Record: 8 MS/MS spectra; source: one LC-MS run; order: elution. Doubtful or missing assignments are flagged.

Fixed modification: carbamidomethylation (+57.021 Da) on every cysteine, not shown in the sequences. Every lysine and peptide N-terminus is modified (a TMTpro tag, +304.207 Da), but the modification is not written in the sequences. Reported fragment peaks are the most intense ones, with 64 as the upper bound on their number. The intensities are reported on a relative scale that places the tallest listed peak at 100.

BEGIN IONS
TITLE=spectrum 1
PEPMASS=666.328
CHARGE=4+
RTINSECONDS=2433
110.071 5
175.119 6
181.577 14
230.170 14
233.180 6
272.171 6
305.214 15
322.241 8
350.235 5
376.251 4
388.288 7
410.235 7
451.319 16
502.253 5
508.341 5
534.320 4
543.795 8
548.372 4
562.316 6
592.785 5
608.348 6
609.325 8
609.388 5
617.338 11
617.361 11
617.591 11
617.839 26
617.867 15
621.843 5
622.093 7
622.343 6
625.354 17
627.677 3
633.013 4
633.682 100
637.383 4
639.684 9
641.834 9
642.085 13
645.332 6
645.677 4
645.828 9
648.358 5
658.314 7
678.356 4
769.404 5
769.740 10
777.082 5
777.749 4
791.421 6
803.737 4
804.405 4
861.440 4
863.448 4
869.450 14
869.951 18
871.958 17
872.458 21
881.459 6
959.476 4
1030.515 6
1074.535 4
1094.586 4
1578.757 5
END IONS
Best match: AADEKGS[Phospho]PRT[Phospho]EDEGK 0.85
Assignments: 305.21 tag ion, 376.25 b1, 451.32 y1, 508.34 y2, 534.32 a3, 562.32 b3, 609.33 y8-H3PO4++, 625.35 b7-H3PO4++, 637.38 y3, 641.83 precursor-H3PO4++++, 642.09 precursor-H3PO4++++ isotope, 658.31 y8++, 863.45 y5-H2O, 881.46 y5

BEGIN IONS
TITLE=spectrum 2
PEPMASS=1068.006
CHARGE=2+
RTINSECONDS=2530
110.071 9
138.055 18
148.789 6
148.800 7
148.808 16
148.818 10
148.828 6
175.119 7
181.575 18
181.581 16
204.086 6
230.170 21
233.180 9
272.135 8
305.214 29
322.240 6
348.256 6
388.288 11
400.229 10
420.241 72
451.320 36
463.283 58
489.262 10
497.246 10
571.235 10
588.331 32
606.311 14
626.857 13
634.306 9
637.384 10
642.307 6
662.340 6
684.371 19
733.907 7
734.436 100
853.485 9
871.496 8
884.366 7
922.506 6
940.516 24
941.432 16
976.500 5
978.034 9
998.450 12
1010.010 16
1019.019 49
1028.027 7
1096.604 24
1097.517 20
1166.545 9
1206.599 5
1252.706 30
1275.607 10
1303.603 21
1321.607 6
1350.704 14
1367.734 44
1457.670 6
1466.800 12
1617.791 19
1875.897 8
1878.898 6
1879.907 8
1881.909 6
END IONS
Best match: unidentified

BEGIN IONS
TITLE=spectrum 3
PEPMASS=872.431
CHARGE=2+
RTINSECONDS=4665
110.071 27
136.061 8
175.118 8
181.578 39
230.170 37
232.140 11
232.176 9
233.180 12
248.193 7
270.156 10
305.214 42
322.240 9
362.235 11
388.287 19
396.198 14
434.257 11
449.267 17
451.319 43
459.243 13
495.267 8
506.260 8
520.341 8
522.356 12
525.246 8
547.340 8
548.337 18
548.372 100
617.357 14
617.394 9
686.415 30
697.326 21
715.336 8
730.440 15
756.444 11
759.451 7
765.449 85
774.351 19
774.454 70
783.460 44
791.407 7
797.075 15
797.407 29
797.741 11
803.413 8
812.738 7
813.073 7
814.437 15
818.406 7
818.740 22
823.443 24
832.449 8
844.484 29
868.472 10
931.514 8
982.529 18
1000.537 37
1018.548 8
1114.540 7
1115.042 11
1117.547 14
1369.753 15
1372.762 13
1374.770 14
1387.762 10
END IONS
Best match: GSVS[Phospho]LNSS[Phospho]PK 0.95
Assignments: 305.21 tag ion, 362.24 b1, 449.27 b2, 451.32 y1, 506.26 y6-H2O++, 520.34 a3, 548.34 b3, 548.37 y2, 617.36 b4-H3PO4, 617.39 y3-H3PO4, 697.33 b4-H2O, 715.34 b4, 730.44 b5-H3PO4, 823.44 precursor-H3PO4++, 844.48 b6-H3PO4, 931.51 b7-H3PO4

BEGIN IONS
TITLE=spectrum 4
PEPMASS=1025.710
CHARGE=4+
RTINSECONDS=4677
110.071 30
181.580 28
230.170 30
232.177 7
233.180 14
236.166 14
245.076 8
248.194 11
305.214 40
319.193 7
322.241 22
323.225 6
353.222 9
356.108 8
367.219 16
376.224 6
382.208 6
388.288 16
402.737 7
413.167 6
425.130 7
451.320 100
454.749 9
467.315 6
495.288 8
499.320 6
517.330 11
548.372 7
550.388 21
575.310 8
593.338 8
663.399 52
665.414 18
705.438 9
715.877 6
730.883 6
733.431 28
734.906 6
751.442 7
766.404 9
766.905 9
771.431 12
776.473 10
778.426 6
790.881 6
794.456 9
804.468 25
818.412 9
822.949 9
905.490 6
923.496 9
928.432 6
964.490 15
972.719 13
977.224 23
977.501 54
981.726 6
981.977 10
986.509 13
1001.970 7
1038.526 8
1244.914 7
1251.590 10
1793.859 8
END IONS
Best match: not identified

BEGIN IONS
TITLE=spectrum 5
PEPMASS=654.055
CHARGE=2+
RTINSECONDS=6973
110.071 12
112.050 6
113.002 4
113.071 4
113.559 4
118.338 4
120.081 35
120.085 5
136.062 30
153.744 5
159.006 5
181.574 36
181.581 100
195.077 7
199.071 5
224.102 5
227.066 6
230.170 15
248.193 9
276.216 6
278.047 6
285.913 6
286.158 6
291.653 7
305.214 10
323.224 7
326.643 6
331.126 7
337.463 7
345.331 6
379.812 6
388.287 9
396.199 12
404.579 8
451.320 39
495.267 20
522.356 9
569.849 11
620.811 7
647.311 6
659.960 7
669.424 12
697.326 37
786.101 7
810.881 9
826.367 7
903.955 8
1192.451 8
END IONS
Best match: unknown

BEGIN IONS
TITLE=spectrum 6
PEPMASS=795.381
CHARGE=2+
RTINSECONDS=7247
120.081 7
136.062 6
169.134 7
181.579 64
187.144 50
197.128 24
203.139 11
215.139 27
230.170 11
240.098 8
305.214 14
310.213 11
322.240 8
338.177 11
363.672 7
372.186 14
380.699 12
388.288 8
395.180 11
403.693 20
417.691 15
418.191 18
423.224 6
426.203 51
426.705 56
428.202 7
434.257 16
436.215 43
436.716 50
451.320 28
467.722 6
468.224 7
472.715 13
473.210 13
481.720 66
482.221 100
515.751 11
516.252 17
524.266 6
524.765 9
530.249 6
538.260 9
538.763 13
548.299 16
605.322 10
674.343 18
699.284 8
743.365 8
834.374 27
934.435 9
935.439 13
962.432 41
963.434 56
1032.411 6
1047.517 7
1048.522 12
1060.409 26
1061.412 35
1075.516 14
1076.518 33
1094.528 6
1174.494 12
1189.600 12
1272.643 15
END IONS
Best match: ENGS[Phospho]CQIITIA 0.90
Assignments: 203.14 y2, 305.21 tag ion, 434.26 b1, 548.30 b2, 605.32 b3, 674.34 b4-H3PO4, 834.37 b5-H3PO4, 962.43 b6-H3PO4, 1032.41 a6, 1060.41 b6, 1075.52 b7-H3PO4

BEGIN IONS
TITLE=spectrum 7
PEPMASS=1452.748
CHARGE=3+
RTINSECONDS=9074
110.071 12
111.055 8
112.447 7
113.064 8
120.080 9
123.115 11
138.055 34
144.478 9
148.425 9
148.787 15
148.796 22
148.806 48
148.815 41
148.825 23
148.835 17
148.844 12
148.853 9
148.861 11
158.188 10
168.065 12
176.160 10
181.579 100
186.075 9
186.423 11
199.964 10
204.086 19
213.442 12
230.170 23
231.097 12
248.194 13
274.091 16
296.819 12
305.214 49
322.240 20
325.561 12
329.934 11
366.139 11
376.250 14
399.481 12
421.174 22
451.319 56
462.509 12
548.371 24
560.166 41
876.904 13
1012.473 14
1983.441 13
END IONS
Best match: unknown

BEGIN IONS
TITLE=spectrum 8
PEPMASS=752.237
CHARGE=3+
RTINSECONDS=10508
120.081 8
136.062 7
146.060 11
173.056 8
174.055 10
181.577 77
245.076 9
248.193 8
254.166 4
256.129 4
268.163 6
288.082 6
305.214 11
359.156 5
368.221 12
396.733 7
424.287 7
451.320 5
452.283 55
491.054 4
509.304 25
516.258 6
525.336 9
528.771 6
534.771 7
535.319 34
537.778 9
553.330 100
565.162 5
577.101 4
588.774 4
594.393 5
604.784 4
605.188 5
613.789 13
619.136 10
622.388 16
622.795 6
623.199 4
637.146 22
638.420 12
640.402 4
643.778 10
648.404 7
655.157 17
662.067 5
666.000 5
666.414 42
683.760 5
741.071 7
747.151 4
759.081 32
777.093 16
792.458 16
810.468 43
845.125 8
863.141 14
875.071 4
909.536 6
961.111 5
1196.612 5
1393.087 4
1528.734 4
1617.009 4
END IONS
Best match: unidentified

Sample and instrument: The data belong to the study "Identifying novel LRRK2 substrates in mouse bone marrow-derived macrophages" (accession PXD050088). The sample originates from Mus musculus. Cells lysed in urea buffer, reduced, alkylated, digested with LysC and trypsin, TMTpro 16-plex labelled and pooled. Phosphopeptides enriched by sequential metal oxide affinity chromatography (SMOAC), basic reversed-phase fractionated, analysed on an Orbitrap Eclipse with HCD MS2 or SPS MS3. The protein sample was treated with trypsin for digestion. Instrument: Orbitrap Eclipse; fragmentation: HCD.